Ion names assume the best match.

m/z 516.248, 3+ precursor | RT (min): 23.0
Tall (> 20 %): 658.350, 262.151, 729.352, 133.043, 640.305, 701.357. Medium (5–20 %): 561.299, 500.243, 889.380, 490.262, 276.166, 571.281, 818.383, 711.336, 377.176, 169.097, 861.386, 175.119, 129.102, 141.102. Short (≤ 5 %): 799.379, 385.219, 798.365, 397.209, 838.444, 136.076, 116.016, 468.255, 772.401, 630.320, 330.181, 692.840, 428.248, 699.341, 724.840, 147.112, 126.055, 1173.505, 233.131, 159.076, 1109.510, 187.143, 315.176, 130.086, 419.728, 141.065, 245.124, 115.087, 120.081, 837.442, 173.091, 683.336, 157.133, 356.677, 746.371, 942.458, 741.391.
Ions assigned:
ion	m/z
y1 +R	175.12
y2 +S	262.15
y3 +N[Deamidated]	377.18
y4 +L	490.26
y5 +A	561.30
y6 +P	658.35
y7 +C[Carbamidomethyl]	818.38
b3 +RLD	385.22
b4 +D	500.24
b5 +A	571.28
b7 +SA	729.35
b8 +C[Carbamidomethyl]	889.38
y2-17	245.12
b6-18	640.31
b7-18	711.34
a7	701.36
a8	861.39
internal AS-18	141.07
internal PA-28	141.10
internal AS	159.08
internal PA	169.10
internal PALN[Deamidated]	397.21
Imm-C(cam)	133.04
First choice: RLDDASAC[Carbamidomethyl]PALN[Deamidated]SR
How sure: confident
Lower-ranked matches: none
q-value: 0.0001
Protein's organism: Sordaria macrospora

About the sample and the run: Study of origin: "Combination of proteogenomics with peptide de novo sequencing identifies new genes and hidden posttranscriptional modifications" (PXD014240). The sample is from Sordaria macrospora. Conditions of this sample: strain: R19027 (wild type); genotype: wild type; genome: PRJNA391581; material: mycelium; time: 7 days; medium: BMM liquid medium; method: trypsin digestion, pH 8. Digest: trypsin.